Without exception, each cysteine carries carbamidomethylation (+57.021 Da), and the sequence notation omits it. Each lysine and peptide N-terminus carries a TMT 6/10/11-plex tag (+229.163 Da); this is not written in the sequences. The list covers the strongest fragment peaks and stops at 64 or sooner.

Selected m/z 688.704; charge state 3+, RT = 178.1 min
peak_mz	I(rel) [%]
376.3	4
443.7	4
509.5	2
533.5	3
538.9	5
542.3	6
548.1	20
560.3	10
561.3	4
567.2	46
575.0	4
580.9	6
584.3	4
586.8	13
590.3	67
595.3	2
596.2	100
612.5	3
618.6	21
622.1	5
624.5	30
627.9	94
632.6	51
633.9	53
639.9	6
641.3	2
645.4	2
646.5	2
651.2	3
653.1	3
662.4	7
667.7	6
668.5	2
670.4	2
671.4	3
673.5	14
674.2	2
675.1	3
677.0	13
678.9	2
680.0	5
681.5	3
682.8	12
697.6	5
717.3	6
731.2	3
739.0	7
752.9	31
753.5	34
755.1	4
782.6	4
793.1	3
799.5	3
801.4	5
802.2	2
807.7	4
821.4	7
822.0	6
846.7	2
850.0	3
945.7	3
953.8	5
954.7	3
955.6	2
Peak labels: 548.1: b10(3+), 560.3: y5, 561.3: y5+i, 567.2: b11(3+), 590.3: y10(2+), 596.2: b12(3+), 632.6: b7(2+), 633.9: b13(3+), 752.9: b9(2+), 801.4: y7, 802.2: y7+i
Plausible peptides:
1) LKGEMMDLQHGSLF: 98%
Elemental formula: C86[13C]8H152N20[15N]2O25S2
Calculated monoisotopic mass: 2063.0949 Da
Share of listed intensity explained: 49%
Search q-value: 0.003
Observed mass: 2063.090 Da
Specificity: one end was not made by the enzyme
Stretches of unproven order: L1-E4, M5-D7, L8-Q9

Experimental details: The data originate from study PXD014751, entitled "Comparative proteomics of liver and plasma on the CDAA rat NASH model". The sample was prepared from Rattus norvegicus. Recorded for this sample: strain: Han Wistar (RjHan:WI); time: 12 weeks on diet; diet: CDAA and CSAA animals mixed in one TMT plex. Protein digestion was performed with trypsin. Which instrument and fragmentation? Orbitrap Fusion Lumos and CID. Fragment m/z values are accurate only to about 0.5.